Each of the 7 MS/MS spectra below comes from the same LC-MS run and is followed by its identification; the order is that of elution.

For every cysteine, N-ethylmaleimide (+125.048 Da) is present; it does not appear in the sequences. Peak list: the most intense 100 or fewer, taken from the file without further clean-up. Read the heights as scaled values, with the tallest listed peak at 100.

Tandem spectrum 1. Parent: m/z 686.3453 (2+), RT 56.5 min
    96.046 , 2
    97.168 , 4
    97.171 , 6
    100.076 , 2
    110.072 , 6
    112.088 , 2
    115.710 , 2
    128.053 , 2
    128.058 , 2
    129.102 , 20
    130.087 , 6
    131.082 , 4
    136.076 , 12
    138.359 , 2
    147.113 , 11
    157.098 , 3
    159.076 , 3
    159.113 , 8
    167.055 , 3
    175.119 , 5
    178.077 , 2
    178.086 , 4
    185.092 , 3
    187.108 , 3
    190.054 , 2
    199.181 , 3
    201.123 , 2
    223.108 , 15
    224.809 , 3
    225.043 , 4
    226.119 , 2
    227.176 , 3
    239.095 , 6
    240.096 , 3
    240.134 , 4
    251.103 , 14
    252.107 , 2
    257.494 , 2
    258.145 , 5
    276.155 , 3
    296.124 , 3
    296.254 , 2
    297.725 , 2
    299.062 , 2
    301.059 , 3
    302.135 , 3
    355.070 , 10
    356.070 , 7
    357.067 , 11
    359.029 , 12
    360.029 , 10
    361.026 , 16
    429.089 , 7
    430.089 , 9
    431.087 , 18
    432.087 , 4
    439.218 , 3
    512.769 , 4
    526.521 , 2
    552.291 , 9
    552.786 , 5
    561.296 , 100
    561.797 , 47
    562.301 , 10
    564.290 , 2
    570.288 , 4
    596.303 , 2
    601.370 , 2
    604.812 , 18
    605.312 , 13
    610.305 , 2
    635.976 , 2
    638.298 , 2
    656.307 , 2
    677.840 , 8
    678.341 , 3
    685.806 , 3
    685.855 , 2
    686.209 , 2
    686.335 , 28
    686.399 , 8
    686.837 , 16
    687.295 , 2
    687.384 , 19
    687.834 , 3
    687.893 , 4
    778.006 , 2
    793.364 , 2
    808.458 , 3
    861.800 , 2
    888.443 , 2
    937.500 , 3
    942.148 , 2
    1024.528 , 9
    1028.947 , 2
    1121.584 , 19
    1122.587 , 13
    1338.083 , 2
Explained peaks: 561.296 is y9++, 561.797 is y9++ 13C, 129.102 is y1-H2O+, 1121.584 is y9+, 604.812 is y10++, 223.108 is a2+, 251.103 is b2+, 1122.587 is y9+ 13C, 605.312 is y10++ 13C, 136.076 is imm Y, 147.113 is y1+, 562.301 is y9++ 13C2, 552.291 is y9-H2O++, 1024.528 is y8+, 130.087 is y1-NH3+, 258.145 is y2-H2O+, 512.769 is y8++, 570.288 is internal PSEQK, 185.092 is internal SP, 808.458 is y6+, 276.155 is y2+, 937.500 is y7+, 157.098 is internal SP-CO, 439.218 is y3+, 252.107 is b2+ 13C, 596.303 is y10-NH3++
Sequences that fit:
1. YSPSEQKLYEK (99%)
Elemental formula: C62H94N14O21; Calculated monoisotopic mass: 1370.6718 Da; Mass error: +3.1 ppm; Stretches of unproven order: Q6-L8

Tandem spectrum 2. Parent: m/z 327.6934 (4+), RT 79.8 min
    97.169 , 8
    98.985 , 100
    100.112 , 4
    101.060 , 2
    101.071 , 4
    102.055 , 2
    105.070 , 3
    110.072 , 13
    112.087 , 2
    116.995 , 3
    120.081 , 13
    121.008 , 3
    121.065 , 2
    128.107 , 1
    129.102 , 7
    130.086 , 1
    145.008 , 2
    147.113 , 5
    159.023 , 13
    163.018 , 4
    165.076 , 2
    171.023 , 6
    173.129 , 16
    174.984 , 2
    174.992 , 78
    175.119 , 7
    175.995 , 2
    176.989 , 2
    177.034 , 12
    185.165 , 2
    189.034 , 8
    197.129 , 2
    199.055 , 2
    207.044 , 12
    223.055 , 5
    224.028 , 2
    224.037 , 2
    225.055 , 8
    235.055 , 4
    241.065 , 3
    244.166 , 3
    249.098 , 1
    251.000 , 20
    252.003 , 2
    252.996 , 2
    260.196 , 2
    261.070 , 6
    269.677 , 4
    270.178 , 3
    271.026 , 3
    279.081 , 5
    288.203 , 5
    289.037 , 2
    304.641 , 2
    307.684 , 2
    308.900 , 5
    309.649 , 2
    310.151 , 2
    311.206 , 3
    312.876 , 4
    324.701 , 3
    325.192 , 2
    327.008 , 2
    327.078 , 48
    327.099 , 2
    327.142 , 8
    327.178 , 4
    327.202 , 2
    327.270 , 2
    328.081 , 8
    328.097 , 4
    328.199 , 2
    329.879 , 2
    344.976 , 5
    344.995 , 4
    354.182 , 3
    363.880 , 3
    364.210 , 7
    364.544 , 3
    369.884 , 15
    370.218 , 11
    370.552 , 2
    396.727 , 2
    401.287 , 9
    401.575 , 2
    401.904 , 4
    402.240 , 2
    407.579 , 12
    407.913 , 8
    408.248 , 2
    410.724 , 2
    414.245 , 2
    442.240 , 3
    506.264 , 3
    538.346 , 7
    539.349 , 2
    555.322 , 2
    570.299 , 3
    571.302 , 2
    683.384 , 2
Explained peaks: 173.129 is a2+, 369.884 is y9+++, 110.072 is imm H, 407.579 is y10+++, 370.218 is y9+++ 13C, 401.287 is y3+, 407.913 is y10+++ 13C, 175.119 is y1+, 538.346 is y4+, 288.203 is y2+, 101.071 is imm Q, 269.677 is y4++, 270.178 is y4++ 13C, 102.055 is imm E, 539.349 is y4+ 13C, 408.248 is y10+++ 13C2, 325.192 is y5-NH3++, 370.552 is y9+++ 13C2, 112.087 is imm R-NH3
Sequences that fit:
1. SIREGVQHLIR (99%)
Elemental formula: C56H98N20O16; Calculated monoisotopic mass: 1306.7470 Da; Mass error: -1.9 ppm; Stretches of unproven order: R3-Q7

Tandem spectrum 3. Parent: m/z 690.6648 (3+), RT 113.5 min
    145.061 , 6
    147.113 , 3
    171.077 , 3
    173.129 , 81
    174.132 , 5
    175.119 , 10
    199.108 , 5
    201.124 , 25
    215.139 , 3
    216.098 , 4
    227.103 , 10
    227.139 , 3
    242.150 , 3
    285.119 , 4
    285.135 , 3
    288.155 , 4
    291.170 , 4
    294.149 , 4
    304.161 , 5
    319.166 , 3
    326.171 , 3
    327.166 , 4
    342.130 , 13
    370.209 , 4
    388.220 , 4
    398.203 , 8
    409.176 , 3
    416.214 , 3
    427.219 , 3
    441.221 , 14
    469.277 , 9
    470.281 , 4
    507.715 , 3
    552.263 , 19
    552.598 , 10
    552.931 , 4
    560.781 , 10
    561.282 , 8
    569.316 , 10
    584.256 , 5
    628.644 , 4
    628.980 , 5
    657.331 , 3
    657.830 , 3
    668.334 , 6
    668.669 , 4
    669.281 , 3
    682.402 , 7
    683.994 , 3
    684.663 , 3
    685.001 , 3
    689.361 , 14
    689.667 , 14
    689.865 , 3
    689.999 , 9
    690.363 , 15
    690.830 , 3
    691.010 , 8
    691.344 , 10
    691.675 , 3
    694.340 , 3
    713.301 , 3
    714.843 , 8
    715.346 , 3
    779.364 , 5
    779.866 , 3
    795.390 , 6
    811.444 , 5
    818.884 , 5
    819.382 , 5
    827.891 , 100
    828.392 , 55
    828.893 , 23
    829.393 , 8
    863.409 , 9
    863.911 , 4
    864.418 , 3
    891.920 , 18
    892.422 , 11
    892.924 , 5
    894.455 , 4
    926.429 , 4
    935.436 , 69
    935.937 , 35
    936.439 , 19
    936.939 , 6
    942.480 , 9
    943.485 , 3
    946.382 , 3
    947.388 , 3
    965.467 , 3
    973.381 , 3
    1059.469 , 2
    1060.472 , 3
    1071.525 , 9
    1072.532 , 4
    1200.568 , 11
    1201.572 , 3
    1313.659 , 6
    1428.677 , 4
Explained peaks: 827.891 is y13++, 173.129 is a2+, 935.436 is y16++, 828.392 is y13++ 13C, 935.937 is y16++ 13C, 201.124 is b2+, 828.893 is y13++ 13C2, 936.439 is y16++ 13C2, 891.920 is y15++, 441.221 is y3+, 342.130 is internal PED, 1200.568 is y9+, 892.422 is y15++ 13C, 569.316 is y4+, 227.103 is internal PE, 175.119 is y1+, 1071.525 is y8+, 863.409 is y14++, 942.480 is y7+, 829.393 is y13++ 13C3, 714.843 is y11++, 398.203 is b5-H2O+, 682.402 is y5+, 936.939 is y16++ 13C3, 1313.659 is y10+, 145.061 is internal SG, 811.444 is y6+, 779.364 is y12++, 199.108 is internal PE-CO, 892.924 is y15++ 13C2, 304.161 is y2+, 174.132 is a2+ 13C, 818.884 is y13-H2O++, 584.256 is internal PEDLE, 819.382 is y13-H2O++ 13C, 288.155 is b3+, 216.098 is internal SGA, 327.166 is b4-H2O+, 863.911 is y14++ 13C, 926.429 is y16-H2O++, 388.220 is a5+, 1072.532 is y8+ 13C, 1428.677 is y11+, 684.663 is prec-H2O+++, 943.485 is y7+ 13C, 1201.572 is y9+ 13C, 657.331 is y10++, 416.214 is b5+, 715.346 is y11++ 13C, 685.001 is prec-H2O+++ 13C, 779.866 is y12++ 13C, 864.418 is y14++ 13C2, 657.830 is y10++ 13C, 713.301 is internal PEDLEE
Sequences that fit:
1. SLSGAPEDLEEMEIKHER (99%)
Elemental formula: C86H140N24O33S; Calculated monoisotopic mass: 2068.9735 Da; Mass error: -0.5 ppm; Stretches of unproven order: S1-L2

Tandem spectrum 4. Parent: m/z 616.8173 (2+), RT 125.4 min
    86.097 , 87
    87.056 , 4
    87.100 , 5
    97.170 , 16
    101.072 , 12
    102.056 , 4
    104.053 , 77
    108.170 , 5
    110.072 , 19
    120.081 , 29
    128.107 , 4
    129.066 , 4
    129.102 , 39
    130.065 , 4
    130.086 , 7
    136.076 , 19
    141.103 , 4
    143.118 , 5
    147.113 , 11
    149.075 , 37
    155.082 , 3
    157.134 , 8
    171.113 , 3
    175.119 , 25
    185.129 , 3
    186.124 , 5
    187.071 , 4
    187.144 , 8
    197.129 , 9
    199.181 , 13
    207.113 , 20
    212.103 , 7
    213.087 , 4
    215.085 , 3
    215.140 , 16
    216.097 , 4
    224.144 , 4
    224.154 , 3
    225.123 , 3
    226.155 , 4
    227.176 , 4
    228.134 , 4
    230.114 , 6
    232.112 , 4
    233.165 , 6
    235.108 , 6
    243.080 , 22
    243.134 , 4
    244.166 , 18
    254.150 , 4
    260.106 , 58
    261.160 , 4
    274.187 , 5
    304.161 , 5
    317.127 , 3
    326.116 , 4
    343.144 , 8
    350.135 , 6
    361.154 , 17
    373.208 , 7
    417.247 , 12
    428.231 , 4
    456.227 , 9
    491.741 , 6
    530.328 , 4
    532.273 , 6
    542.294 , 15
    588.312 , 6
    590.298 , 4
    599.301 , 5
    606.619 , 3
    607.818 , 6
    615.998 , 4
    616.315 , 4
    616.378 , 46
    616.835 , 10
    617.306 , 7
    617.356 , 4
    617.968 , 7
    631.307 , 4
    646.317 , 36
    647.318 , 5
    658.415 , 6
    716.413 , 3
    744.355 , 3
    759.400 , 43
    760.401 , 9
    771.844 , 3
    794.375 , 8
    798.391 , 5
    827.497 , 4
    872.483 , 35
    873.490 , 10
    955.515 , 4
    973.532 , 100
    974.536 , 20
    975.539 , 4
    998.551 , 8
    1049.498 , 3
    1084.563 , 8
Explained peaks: 973.532 is y8+, 86.097 is imm L/I, 104.053 is imm M, 260.106 is b2+, 759.400 is y6+, 646.317 is y5+, 872.483 is y7+, 175.119 is y1+, 243.080 is b2-NH3+, 974.536 is y8+ 13C, 361.154 is b3+, 215.140 is internal TL, 542.294 is y9-H2O++, 199.181 is internal LI-CO, 417.247 is y3+, 101.072 is imm Q, 873.490 is y7+ 13C, 760.401 is y6+ 13C, 197.129 is internal TL-H2O, 456.227 is b4-H2O+, 343.144 is b3-H2O+, 187.144 is internal TL-CO, 1084.563 is y9-NH3+, 212.103 is internal QT-H2O, 607.818 is prec-H2O++, 532.273 is y4+, 230.114 is internal QT, 87.100 is imm L/I 13C, 647.318 is y5+ 13C, 304.161 is y2+, 87.056 is imm N, 975.539 is y8+ 13C2, 102.056 is imm E, 227.176 is internal LI, 232.112 is a2+, 228.134 is internal IN, 243.134 is internal IE, 955.515 is y8-H2O+, 428.231 is y7-NH3++, 225.123 is internal IE-H2O
Sequences that fit:
1. MQTLINDIER (99%)
Elemental formula: C51H89N15O18S; Calculated monoisotopic mass: 1231.6231 Da; Mass error: -2.5 ppm; Stretches of unproven order: M1-Q2

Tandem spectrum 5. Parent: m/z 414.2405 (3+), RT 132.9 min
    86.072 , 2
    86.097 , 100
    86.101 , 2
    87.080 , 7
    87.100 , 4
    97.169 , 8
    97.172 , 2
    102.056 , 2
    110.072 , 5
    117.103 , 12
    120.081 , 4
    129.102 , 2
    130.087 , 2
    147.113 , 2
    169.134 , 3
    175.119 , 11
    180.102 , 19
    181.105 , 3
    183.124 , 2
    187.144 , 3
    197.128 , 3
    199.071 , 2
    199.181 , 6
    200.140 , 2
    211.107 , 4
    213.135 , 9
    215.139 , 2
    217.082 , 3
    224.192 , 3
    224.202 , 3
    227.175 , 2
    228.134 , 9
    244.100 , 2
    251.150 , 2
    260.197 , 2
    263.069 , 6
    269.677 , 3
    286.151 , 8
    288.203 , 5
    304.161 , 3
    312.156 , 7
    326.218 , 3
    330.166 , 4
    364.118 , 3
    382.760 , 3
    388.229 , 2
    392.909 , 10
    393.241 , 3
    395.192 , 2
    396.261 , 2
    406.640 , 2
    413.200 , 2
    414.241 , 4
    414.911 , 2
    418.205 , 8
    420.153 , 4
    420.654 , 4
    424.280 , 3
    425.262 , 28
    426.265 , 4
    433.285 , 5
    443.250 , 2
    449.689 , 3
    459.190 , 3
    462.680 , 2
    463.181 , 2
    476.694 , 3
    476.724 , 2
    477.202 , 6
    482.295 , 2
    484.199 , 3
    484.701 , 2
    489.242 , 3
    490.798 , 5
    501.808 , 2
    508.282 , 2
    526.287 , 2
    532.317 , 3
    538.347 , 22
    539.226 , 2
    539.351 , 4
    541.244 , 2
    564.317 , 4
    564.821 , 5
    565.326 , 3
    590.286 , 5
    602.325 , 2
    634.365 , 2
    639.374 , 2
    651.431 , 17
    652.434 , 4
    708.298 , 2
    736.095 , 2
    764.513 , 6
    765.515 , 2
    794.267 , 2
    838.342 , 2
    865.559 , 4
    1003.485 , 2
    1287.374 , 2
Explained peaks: 86.097 is imm L/I, 425.262 is y3+, 538.347 is y4+, 651.431 is y5+, 175.119 is y1+, 392.909 is prec-CH4SO+++, 213.135 is y3++, 312.156 is b3-CH4SO+, 263.069 is internal M[+15.9949]D, 199.181 is internal LL-CO, 477.202 is b4+, 764.513 is y6+, 490.798 is y8++, 288.203 is y2+, 110.072 is imm H, 564.821 is y9++ 13C, 590.286 is b5+, 433.285 is y7++, 539.351 is y4+ 13C, 414.241 is prec+++, 865.559 is y7+, 564.317 is y9++, 330.166 is internal DTL, 652.434 is y5+ 13C, 426.265 is y3+ 13C, 87.100 is imm L/I 13C, 393.241 is prec-CH4SO+++ 13C, 532.317 is y9-CH4SO++, 364.118 is internal M[+15.9949]DT, 197.128 is b2-CH4SO+, 217.082 is internal DT, 187.144 is internal TL-CO, 269.677 is y4++, 565.326 is y9++ 13C2, 459.190 is b4-H2O+, 382.760 is y6++, 326.218 is y5++, 424.280 is y7-H2O++, 227.175 is internal LL, 251.150 is internal IH, 199.071 is internal DT-H2O, 526.287 is b5-CH4SO+, 413.200 is b4-CH4SO+, 765.515 is y6+ 13C, 639.374 is b6-CH4SO+, 215.139 is internal TL, 443.250 is internal DTLL
Sequences that fit:
1. IM[+15.9949]DTLLIHLR (99%)
Elemental formula: C55H97N15O15S; Calculated monoisotopic mass: 1239.7009 Da; Mass error: -1.0 ppm; Stretches of unproven order: none

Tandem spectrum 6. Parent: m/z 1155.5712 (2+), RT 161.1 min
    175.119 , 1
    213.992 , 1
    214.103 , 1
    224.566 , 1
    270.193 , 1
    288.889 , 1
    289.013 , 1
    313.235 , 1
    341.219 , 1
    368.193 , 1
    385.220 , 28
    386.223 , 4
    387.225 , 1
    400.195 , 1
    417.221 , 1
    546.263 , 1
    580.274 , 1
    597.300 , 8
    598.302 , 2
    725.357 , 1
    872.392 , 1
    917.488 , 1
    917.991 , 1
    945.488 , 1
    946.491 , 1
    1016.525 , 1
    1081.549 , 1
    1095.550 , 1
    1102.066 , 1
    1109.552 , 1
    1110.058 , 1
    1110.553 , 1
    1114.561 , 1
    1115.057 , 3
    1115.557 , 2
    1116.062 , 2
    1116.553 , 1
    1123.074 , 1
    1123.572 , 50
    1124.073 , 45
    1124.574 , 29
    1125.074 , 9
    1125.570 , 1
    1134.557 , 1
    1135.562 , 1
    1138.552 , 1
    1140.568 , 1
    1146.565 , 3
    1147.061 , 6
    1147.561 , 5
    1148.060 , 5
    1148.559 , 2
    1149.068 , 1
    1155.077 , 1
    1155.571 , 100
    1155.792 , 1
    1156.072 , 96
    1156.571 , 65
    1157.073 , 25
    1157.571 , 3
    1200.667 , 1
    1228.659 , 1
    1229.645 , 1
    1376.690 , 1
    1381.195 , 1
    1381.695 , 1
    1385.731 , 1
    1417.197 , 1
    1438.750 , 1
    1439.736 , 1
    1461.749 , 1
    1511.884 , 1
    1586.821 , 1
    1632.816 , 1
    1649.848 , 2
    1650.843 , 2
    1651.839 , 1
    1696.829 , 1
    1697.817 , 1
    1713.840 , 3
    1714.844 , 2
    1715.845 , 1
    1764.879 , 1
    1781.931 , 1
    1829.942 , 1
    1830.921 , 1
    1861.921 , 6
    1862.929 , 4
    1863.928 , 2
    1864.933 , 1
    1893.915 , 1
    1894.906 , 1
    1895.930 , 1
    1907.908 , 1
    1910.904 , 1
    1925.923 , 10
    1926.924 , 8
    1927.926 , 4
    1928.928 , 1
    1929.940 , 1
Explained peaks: 1155.571 is prec++, 1156.072 is prec++ 13C, 1156.571 is prec++ 13C2, 1123.572 is prec-CH4SO++, 1124.073 is prec-CH4SO++ 13C, 1124.574 is prec-CH4SO++ 13C2, 385.220 is b3+, 1157.073 is prec++ 13C3, 1925.923 is y16+, 1125.074 is prec-CH4SO++ 13C3, 597.300 is b5+, 1926.924 is y16+ 13C, 1147.061 is prec-NH3++, 1861.921 is y16-CH4SO+, 1147.561 is prec-NH3++ 13C, 1148.060 is prec-NH3++ 13C2, 1862.929 is y16-CH4SO+ 13C, 1927.926 is y16+ 13C2, 386.223 is b3+ 13C, 1713.840 is y14+, 1146.565 is prec-H2O++, 598.302 is b5+ 13C, 1714.844 is y14+ 13C, 1649.848 is y14-CH4SO+, 1863.928 is y16-CH4SO+ 13C2, 1148.559 is prec-NH3++ 13C3, 1650.843 is y14-CH4SO+ 13C, 417.221 is y3+, 1928.928 is y16+ 13C3, 175.119 is y1+, 1715.845 is y14+ 13C2, 270.193 is b2+, 1438.750 is y12+, 1651.839 is y14-CH4SO+ 13C2, 341.219 is internal IQV, 368.193 is b3-NH3+, 1696.829 is y14-NH3+, 1864.933 is y16-CH4SO+ 13C3, 872.392 is b7+, 1894.906 is b16+ 13C, 725.357 is b6+, 1893.915 is b16+, 580.274 is b5-NH3+, 1764.879 is b15+, 1907.908 is y16-H2O+, 387.225 is b3+ 13C2, 546.263 is y4+, 400.195 is y3-NH3+
Sequences that fit:
1. RLDPDQM[+15.9949]PNPIQVMIENQR (90%)
Elemental formula: C96H160N30O32S2; Calculated monoisotopic mass: 2309.1256 Da; Mass error: +1.0 ppm; Stretches of unproven order: R1-L2, P4-D5, P8-I15, N17-Q18

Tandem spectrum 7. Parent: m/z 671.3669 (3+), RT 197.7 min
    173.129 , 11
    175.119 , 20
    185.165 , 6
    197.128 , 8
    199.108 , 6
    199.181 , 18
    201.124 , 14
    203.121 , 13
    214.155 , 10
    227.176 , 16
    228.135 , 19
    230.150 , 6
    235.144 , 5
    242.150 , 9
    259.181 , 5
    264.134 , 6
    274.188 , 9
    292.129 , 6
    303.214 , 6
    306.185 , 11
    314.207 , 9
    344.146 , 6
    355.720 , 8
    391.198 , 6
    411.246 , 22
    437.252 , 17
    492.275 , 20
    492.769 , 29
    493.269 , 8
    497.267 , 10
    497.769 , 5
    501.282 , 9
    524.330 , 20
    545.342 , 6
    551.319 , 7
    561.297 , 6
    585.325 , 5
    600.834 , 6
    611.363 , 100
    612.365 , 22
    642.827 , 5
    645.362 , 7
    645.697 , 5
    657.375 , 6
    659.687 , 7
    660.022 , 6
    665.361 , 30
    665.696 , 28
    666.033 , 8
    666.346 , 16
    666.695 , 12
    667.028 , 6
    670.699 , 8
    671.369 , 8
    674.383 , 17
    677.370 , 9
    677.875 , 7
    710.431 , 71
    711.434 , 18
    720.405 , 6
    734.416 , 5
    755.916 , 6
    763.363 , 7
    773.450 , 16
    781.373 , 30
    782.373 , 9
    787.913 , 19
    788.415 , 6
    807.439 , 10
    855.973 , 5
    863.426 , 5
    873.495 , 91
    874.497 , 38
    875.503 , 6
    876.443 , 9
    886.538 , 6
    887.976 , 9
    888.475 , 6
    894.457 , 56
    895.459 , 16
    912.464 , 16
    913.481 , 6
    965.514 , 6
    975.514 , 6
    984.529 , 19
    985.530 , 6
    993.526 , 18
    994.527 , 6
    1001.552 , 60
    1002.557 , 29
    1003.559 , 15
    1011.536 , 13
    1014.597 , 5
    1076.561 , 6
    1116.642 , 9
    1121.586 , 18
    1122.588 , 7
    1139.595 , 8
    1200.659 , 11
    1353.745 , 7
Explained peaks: 611.363 is y5+, 873.495 is y7+, 710.431 is y6+, 1001.552 is y8+, 894.457 is b8-H2O+, 874.497 is y7+ 13C, 665.361 is prec-H2O+++, 781.373 is b7-H2O+, 1002.557 is y8+ 13C, 492.769 is y8-NH3++, 665.696 is prec-H2O+++ 13C, 411.246 is y3+, 612.365 is y5+ 13C, 492.275 is y8-H2O++, 175.119 is y1+, 524.330 is y4+, 984.529 is y8-NH3+, 228.135 is internal VQ, 993.526 is b9-H2O+, 1121.586 is b10-H2O+, 711.434 is y6+ 13C, 437.252 is y7++, 895.459 is b8-H2O+ 13C, 666.346 is b6-H2O+, 912.464 is b8+, 1003.559 is y8+ 13C2, 201.124 is internal SL, 1011.536 is b9+, 306.185 is y5++, 173.129 is internal SL-CO, 497.267 is b9-H2O++, 501.282 is y8++, 274.188 is y2+, 782.373 is b7-H2O+ 13C, 671.369 is prec+++, 1139.595 is b10+, 355.720 is y6++, 493.269 is y8-NH3++ 13C, 666.033 is prec-H2O+++ 13C2, 551.319 is b5-H2O+, 1122.588 is b10-H2O+ 13C, 391.198 is internal VQY, 344.146 is internal LDD, 875.503 is y7+ 13C2, 230.150 is internal TK, 199.108 is a2+, 561.297 is b10-H2O++, 264.134 is internal QY-CO, 292.129 is internal QY, 994.527 is b9-H2O+ 13C, 985.530 is y8-NH3+ 13C, 497.769 is b9-H2O++ 13C, 642.827 is b11-H2O++
Sequences that fit:
1. EPTKLDDLVQYVSLHVR (99%)
Elemental formula: C90H146N24O28; Calculated monoisotopic mass: 2011.0738 Da; Mass error: +2.5 ppm; Stretches of unproven order: E1-L8

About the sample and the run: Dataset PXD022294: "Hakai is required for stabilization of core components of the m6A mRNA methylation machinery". Organism(s): Drosophila melanogaster. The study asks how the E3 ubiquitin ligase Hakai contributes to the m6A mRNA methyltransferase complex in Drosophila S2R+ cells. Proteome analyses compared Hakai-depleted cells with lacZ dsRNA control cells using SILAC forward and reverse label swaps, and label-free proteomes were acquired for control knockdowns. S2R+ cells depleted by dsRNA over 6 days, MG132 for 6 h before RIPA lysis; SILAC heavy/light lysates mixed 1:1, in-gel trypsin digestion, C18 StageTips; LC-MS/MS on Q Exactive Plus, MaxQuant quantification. Experimental condition: strain: S2R+; material: cells; genotype: control knockdown (lacZ dsRNA). Protease: trypsin. MS instrument: Q Exactive Plus | fragmentation: HCD.